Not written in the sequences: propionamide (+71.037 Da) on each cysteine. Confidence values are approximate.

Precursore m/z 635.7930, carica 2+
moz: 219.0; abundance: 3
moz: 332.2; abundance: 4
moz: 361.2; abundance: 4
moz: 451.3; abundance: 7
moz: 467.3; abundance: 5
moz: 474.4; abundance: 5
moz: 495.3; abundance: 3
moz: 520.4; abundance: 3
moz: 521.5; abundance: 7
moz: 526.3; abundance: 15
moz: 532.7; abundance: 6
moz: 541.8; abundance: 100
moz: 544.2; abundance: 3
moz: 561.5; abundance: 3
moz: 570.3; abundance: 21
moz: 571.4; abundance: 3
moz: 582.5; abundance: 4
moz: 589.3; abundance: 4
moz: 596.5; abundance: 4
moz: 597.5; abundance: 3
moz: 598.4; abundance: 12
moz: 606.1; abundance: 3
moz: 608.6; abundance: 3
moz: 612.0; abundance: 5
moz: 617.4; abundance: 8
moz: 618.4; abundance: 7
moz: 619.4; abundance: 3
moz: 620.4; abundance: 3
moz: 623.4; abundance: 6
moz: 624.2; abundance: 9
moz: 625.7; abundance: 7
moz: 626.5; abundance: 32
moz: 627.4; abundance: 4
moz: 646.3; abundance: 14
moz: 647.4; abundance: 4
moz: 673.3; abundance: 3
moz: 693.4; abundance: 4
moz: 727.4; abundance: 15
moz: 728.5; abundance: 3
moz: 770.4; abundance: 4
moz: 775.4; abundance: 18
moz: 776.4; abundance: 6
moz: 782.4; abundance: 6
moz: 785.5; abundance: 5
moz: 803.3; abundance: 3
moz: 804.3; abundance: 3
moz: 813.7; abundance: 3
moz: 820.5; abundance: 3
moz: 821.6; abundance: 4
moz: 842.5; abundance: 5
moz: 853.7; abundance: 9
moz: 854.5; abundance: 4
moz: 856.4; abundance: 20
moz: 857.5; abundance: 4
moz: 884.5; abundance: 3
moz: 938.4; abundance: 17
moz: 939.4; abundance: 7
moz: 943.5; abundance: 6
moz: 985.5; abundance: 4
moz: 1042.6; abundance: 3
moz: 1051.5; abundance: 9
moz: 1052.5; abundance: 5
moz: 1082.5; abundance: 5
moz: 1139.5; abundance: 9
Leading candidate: MGPEEEFYLR
Conf.: 99%
Modifications: none; Molecular formula: C57H83N13O18S; Monoisotopic mass: 1269.5700 Da; Precursor error: +1.2 ppm; Explained intensity: 49%; Backbone bonds with an ion: 7 of 9; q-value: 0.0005; Neutral mass: 1269.571 Da
Peak annotations: 451.3 -> y3, 598.4 -> y4, 727.4 -> y5, 856.4 -> y6, 985.5 -> y7, 1082.5 -> y8, 541.8 -> y8++, 1139.5 -> y9, 570.3 -> y9++, 544.2 -> b5, 673.3 -> b6, 820.5 -> b7, 526.3 -> b5-H2O, 626.5 -> p-H2O++, 728.5 -> y5 iso1, 857.5 -> y6 iso1

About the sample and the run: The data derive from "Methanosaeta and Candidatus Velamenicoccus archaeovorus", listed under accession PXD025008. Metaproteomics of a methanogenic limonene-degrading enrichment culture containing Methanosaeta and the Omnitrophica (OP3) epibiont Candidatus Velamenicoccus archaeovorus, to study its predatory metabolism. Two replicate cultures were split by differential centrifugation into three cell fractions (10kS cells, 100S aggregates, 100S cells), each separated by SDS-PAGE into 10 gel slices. Differential ultracentrifugation (10 000 S and 100 S), protein extraction, SDS-PAGE with 10 slices per lane, in-gel trypsin digestion, C18 ZipTip cleanup, Easy-nLC II nano-HPLC with LTQ Orbitrap Velos MS/MS. Experimental condition: run type: fraction series; organism: Methanosaeta and Candidatus Velamenicoccus archaeovorus (enrichment culture); material: cells; medium: methanogenic medium with limonene as carbon source; fraction: gel slice 10. Digestion protease: trypsin. Fragment spectra were generated by CID and measured on LTQ Orbitrap Velos. The fragment scans are low resolution (about ±0.5 m/z).